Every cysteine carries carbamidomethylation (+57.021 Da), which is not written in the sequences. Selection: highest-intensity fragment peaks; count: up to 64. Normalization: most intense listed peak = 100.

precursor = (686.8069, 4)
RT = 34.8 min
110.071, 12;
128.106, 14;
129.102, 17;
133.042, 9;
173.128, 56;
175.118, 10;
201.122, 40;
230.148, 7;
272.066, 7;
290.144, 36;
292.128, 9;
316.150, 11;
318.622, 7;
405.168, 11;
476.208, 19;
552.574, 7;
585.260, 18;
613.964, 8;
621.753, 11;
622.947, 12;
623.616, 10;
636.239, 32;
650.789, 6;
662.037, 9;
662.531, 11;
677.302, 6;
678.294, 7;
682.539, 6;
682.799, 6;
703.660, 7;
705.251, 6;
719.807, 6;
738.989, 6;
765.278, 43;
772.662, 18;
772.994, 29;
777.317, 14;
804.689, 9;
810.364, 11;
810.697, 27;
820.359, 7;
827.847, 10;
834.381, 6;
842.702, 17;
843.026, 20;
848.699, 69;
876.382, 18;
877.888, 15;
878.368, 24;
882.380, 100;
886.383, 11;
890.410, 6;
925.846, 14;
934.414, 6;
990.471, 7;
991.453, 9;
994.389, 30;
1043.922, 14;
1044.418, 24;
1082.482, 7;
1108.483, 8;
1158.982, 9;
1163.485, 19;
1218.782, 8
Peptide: VTDLTKVHTECCHGDLLECADDR
Confidence: 0.99
Competing matches: none found
PTMs: only the fixed ones; Calculated monoisotopic mass: 2743.2000 Da; Mass error: -0.5 ppm; Bond coverage: 18 of 22; Species: Homo sapiens
Peak assignments: y1 175.118, y2 290.144, y3 405.168, y4 476.208, y5 636.239, y5++ 318.622, y6 765.278, y7 878.368, y8 991.453, y10 1163.485, y11++ 650.789, y15++ 925.846, y16++ 994.389, y17++ 1043.922, y18+++ 738.989, y19+++ 772.662, y20+++ 810.364, y21+++ 848.699, y22+++ 882.380, y22++++ 662.037, b2 201.122, b3 316.150, b15+++ 585.260, b16+++ 622.947, b17++ 990.471, b18+++ 703.660, a2 173.128, prec-NH3++++ 682.539, int TK 230.148, Imm-H 110.071, Imm-C(cam) 133.042, y19+++ isotope 772.994, y20+++ isotope 810.697, y17++ isotope 1044.418

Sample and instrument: The sample was prepared from Homo sapiens. Fragment ions were generated by HCD.